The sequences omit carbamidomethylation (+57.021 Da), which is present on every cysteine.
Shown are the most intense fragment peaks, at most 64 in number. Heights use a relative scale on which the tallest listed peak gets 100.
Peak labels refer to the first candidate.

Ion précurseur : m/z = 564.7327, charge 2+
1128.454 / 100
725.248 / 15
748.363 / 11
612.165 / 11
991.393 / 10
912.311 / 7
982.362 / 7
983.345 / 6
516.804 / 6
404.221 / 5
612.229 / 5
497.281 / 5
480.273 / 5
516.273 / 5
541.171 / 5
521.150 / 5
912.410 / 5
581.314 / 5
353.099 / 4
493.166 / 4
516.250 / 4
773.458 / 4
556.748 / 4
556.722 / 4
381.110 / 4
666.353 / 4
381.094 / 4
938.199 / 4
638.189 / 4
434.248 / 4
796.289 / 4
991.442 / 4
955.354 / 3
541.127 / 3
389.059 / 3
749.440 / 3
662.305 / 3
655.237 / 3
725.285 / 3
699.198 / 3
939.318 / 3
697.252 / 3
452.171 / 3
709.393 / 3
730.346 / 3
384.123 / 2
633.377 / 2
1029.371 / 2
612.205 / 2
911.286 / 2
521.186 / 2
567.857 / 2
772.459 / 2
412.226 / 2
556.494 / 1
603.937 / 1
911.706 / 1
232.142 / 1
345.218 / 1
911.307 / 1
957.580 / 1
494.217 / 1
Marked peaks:
m/z 404.221: y4
m/z 748.363: y7
m/z 991.393: y8
m/z 381.094: b2
m/z 541.127: b3
m/z 612.165: b4
m/z 725.248: b5
m/z 796.289: b6
m/z 911.307: b7
m/z 982.362: b8
m/z 730.346: y7-H2O
m/z 353.099: a2
m/z 697.252: a5
m/z 1128.454: prec
Top candidate: HY(+79.97)CAIADAK, 99%
Elemental formula: C45H70N13O17PS
Share of listed intensity explained: 53%
Protein's organism: Homo sapiens
Precursor neutral mass: 1127.451 Da
Residues the ladder does not order: none

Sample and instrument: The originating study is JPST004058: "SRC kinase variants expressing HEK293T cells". Material from Homo sapiens was analysed. Conditions of this sample: strain: HEK293T; material: cell lysate; extract: TiO2 phosphopeptide enrichment. Proteins were proteolysed with trypsin.